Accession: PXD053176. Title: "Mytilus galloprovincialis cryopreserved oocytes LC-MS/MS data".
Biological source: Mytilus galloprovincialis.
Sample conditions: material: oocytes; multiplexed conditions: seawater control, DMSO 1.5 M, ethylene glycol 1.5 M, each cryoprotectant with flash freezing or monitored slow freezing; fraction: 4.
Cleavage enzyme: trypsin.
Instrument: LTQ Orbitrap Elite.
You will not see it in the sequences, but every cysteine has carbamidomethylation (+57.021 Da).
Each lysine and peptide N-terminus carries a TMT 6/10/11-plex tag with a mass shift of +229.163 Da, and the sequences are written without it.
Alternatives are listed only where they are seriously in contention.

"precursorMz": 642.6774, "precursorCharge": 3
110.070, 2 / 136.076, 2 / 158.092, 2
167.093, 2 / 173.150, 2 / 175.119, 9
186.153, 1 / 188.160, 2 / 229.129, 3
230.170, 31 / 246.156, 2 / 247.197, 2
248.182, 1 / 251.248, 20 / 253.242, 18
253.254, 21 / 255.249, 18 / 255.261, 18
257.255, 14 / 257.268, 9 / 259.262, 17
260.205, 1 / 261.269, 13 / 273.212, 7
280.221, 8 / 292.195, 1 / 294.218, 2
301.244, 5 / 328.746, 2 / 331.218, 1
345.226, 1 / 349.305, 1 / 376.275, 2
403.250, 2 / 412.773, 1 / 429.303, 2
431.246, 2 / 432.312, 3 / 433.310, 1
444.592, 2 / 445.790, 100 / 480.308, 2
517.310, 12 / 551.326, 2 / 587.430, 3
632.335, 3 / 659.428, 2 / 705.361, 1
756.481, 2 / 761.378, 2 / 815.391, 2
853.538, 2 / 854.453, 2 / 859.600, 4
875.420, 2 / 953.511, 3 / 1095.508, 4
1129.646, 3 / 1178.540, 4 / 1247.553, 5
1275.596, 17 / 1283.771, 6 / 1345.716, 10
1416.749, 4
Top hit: KPM[+15.9949]GYNEDATVAR [90%]
Elemental formula: C77[13C]8H138N20[15N]2O26S
Monoisotopic mass: 1925.0082 Da
Precursor mass error: +1.1 ppm
Bonds covered: 9 of 12
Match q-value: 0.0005
Organism: Mytilus galloprovincialis
Peak annotations:
ion	m/z
immonium Y	136.076
y1-NH3	158.092
y1	175.119
y2-NH3	229.129
tag ion	230.170
y2	246.156
b1^2	294.218
y3	345.226
y5	517.310
b1	587.430
y6	632.335
b8^2	705.361
y7	761.378
y8	875.420
y10	1095.508
y11-CH4SO	1178.540
y12-CH4SO	1275.596
b8-CH4SO	1345.716
b9-CH4SO	1416.749